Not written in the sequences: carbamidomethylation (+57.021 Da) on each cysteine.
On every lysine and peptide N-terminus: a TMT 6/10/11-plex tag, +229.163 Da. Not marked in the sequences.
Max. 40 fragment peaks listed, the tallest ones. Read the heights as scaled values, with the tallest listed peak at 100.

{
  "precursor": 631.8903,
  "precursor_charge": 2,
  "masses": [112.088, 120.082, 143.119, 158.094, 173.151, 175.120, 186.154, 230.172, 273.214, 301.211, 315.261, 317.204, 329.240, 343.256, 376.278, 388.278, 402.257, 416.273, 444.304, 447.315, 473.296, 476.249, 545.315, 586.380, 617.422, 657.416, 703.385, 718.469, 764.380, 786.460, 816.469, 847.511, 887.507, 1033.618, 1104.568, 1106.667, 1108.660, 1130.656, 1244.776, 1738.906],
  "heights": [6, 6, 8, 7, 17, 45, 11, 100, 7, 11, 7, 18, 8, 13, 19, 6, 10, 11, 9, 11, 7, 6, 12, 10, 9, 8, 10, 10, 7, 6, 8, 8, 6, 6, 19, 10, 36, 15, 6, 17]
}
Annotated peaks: 376.278 y1 +K, 447.315 y2 +A, 617.422 y4 +GL, 718.469 y5 +T, 847.511 y6 +E, 317.204 b1 +S, 416.273 b2 +V, 545.315 b3 +E, 703.385 b5 +TG, 816.469 b6 +L, 887.507 b7 +A, 388.278 a2, 230.172 whole tag
Putative IDs:
#1 SVETGLAK, probability 99%
Precursor mass error: +1.0 ppm | Matched intensity: 42% | Bond coverage: 7 of 7 | From protein: ATP-dependent Clp protease ATP-binding subunit (clpC2, Q0K1F3) | Order not shown by the fragments: none

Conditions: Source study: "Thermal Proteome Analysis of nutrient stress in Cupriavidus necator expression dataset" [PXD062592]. The sample was sourced from Cupriavidus necator H16. Sample details: strain: H16; material: cells. Protease: trypsin. MS instrument: Q Exactive. Charge deconvolution was applied to those fragments whose charge was readable.